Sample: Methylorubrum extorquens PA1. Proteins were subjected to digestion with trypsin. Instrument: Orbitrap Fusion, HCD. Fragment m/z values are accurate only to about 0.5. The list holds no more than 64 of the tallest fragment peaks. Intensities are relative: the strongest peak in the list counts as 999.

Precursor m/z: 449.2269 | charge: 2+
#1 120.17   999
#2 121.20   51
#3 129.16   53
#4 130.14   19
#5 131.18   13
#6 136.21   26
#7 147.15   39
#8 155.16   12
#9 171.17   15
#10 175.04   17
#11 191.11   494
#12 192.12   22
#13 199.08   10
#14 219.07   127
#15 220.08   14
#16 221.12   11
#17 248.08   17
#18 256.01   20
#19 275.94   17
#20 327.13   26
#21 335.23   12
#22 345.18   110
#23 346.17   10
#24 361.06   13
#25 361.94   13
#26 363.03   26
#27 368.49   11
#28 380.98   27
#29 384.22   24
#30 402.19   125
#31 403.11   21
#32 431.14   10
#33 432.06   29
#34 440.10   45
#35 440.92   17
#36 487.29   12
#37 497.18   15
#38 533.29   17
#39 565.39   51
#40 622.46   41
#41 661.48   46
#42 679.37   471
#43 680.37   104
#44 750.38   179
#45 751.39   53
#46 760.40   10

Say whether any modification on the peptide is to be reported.
The answer is no.

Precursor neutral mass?
896.439 Da = 2 × (m/z − 1.00728).

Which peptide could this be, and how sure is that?
FAGGYGPTK (0.99)

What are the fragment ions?
mz,ion
129.16,y1-H2O
136.21,immonium Y
147.15,y1
191.11,a2
219.07,b2
327.13,y3-H2O
345.18,y3
384.22,y4-H2O
402.19,y4
403.11,y4 iso1
565.39,y5
661.48,y7-H2O
679.37,y7
680.37,y7 iso1
750.38,y8